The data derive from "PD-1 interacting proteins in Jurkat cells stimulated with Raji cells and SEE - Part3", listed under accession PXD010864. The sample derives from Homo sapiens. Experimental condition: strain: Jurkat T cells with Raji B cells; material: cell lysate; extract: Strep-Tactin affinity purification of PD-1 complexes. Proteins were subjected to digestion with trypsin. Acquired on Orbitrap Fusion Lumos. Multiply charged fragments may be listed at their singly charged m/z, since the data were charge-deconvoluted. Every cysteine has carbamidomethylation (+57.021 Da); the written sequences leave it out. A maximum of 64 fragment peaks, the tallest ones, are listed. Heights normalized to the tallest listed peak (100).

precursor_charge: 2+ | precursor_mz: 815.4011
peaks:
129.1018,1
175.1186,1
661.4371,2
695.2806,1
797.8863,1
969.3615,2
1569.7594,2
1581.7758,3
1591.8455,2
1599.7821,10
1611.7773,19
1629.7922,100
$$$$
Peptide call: IGSFGPQEDLLFLR, carrying a calcium ion in place of two protons (+37.947 Da) at an undetermined site [uncertain]
Assigned peaks:
| m/z | ion |
|---|---|
| 1629.7922 | parent |
| 661.4371 | y5 |
| 969.3615 | b9 |
| 175.1186 | y1 |